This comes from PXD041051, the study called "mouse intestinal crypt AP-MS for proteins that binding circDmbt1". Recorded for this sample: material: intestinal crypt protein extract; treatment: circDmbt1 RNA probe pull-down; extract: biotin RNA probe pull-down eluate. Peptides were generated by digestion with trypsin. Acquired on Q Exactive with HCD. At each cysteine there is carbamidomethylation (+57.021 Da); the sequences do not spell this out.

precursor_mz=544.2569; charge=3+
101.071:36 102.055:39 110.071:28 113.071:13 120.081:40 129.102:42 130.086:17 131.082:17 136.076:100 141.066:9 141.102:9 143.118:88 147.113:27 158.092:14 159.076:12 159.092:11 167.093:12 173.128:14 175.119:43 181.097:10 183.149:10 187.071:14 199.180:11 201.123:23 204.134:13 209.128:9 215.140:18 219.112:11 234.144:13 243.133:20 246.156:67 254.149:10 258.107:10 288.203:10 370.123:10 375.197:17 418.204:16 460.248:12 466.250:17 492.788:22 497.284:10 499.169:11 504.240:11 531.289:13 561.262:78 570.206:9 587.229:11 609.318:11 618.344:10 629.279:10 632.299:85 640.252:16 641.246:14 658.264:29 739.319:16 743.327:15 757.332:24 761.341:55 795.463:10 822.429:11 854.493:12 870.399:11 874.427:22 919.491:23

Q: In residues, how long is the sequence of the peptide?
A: 15 residues in total.

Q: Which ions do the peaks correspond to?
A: 175.119 y1 +R, 246.156 y2 +A, 375.197 y3 +E, 504.240 y4 +E, 561.262 y5 +G, 632.299 y6 +A, 761.341 y7 +E, 874.427 y8 +L, 258.107 b2 +QE, 587.229 b5 +EEA, 658.264 b6 +A, 757.332 b7 +V, 158.092 y1-NH3, 743.327 y7-H2O, 370.123 b3-NH3, 499.169 b4-NH3, 570.206 b5-NH3, 640.252 b6-H2O, 641.246 b6-NH3, 739.319 b7-H2O, 101.071 a1, 159.076 int GE-CO, 187.071 int GE, 215.140 int LE-CO, 243.133 int LE, 102.055 imm E

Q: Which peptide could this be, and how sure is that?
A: QEEEAAVLEAGEEAR (very high)

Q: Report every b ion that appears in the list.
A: b2, b5, b6 and b7.

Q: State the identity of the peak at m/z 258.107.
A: m/z 258.107 represents b2, namely the first 2 residues (QE), charge 1+.

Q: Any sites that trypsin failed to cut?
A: Missed sites: 0.